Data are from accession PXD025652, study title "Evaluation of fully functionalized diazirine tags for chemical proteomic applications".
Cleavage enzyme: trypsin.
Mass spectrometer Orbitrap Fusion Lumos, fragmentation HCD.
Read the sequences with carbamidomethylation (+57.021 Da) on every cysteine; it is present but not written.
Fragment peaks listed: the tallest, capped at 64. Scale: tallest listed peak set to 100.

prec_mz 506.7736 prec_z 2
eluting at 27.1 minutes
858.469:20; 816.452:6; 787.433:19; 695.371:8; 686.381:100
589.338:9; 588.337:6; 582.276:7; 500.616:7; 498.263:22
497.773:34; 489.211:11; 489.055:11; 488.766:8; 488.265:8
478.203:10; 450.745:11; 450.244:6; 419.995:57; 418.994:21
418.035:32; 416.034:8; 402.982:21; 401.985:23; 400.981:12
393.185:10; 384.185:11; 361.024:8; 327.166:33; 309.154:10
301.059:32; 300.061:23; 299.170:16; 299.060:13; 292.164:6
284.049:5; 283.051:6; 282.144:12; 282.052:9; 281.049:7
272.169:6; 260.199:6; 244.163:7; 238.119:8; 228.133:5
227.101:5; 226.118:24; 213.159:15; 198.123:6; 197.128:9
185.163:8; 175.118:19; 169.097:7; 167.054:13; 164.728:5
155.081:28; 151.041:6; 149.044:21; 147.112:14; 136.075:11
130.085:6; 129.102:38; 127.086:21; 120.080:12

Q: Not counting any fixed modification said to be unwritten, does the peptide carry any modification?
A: Negative.

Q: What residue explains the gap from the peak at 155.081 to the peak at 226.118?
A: Spacing 71.037 -> alanine (A), residue mass 71.037.

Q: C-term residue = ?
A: That is lysine (K).

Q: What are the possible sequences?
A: {"GPATPSAQVGK": 0.99}

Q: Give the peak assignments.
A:
ion	m/z
y_1	147.112
y_6	589.338
y_7	686.381
y_8	787.433
y_9	858.469
b_2	155.081
b_3	226.118
b_4	327.166
y_1-18	129.102
y_1-17	130.085
b_4-18	309.154
a_2	127.086
a_3	198.123
a_4	299.170
precursor-18^2+	497.773
precursor-17^2+	498.263
internal PSAQ	384.185

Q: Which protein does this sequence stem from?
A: Treacle protein (TCOF1, Q13428), residues 530 to 540.

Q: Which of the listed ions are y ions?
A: y1, y6, y7, y8 and y9.

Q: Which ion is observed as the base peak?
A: The signal at m/z 686.381 is annotated y_7: the last 7 residues (PSAQVGK), charge 1+.

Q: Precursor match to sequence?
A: Theoretical m/z 506.7747; mass error -2.2 ppm.